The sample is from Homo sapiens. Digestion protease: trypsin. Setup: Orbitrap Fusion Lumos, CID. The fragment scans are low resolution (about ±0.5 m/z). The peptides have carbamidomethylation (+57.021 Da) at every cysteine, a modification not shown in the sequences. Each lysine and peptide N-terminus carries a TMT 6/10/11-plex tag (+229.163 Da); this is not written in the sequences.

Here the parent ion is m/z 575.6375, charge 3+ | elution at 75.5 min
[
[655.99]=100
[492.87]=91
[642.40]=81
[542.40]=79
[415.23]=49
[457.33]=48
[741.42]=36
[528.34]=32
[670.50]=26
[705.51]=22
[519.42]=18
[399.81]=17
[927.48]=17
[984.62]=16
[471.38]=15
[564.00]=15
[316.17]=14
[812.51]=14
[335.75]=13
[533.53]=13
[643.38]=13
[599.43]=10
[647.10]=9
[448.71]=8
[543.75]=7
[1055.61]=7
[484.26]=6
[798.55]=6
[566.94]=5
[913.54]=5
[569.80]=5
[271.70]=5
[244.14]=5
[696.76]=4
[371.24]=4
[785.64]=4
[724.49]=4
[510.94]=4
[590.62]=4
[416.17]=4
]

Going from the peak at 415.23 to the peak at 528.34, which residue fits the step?
The observed gap, 113.11, agrees with the residue mass of leucine or isoleucine (L/I), 113.08.

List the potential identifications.
* LQAQQDAVNIVCH [0.99]

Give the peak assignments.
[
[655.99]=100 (b10 2+)
[492.87]=91 (b7 2+)
[642.40]=81 (y5)
[542.40]=79 (b3 or b8 2+)
[415.23]=49 (y3)
[457.33]=48 (b6 2+)
[741.42]=36 (y6)
[528.34]=32 (y4)
[670.50]=26 (b4)
[705.51]=22 (b11 2+)
[519.42]=18 (y9-H2O 2+)
[399.81]=17 (b5 2+)
[927.48]=17 (y8)
[984.62]=16 (b7)
[471.38]=15 (b2)
[564.00]=15 (?)
[316.17]=14 (y2)
[812.51]=14 (y7)
[335.75]=13 (b4 2+)
[533.53]=13 (b8-H2O 2+)
[643.38]=13 (y5 isotope)
[599.43]=10 (b9 2+)
[647.10]=9 (b10-H2O 2+)
[448.71]=8 (?)
[543.75]=7 (?)
[1055.61]=7 (y9)
[484.26]=6 (?)
[798.55]=6 (b5)
[566.94]=5 (?)
[913.54]=5 (b6)
[569.80]=5 (p-H2O 3+)
[271.70]=5 (b3 2+)
[244.14]=5 (?)
[696.76]=4 (?)
[371.24]=4 (y6 2+)
[785.64]=4 (b12 2+)
[724.49]=4 (y6-NH3)
[510.94]=4 (?)
[590.62]=4 (b9-H2O 2+)
[416.17]=4 (y3 isotope)
]